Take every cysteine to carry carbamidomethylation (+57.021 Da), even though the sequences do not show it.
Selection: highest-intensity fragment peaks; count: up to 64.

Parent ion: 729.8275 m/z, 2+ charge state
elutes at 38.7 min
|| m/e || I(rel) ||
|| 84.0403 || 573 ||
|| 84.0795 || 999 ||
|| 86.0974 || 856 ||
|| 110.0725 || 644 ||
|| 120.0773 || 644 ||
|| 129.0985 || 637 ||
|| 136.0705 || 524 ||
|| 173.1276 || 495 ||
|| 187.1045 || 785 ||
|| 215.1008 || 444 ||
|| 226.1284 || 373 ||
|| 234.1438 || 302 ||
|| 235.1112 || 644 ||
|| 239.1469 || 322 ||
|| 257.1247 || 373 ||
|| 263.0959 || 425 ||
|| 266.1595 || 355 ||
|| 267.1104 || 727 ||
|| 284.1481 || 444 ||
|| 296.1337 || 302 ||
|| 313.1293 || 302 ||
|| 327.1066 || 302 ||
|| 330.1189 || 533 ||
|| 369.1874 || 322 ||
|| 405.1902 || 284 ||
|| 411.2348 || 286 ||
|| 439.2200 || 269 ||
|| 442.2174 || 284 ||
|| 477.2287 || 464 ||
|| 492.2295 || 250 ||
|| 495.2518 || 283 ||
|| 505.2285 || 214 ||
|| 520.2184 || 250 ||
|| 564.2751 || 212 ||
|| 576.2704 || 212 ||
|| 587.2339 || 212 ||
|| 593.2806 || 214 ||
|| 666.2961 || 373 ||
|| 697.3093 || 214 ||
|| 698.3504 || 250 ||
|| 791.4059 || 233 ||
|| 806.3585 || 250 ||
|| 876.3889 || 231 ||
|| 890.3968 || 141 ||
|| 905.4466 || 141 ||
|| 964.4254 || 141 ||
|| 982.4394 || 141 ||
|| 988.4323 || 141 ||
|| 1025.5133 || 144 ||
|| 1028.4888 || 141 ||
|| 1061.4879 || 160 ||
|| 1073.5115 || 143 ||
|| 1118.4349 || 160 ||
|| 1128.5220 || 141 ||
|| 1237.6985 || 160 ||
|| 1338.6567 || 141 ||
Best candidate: DVDFAEESANFSK (fairly high)
Monoisotopic mass: 1457.6311 Da
Mass error: +6.4 ppm
Explained intensity: 23%
Bond coverage: 4 of 12
Taxon: Helicobacter pylori
Precursor neutral mass: 1457.640 Da
Order not fixed by the main ion series: D1-V2, D3-F4, A5-A9, N10-F11, S12-K13
Peaks accounted for: 84.08 immonium K-NH3, 187.10 a2, 120.08 immonium F, 129.10 y1-H2O, 215.10 b2, 234.14 y2, 495.25 y4, 964.43 y9-H2O, 982.44 y9

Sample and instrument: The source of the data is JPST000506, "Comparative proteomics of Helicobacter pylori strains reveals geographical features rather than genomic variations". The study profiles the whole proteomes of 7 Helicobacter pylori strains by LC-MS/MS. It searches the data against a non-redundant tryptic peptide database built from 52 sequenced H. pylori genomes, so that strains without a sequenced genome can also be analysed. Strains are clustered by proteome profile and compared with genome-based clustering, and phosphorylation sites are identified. Cleaved with trypsin.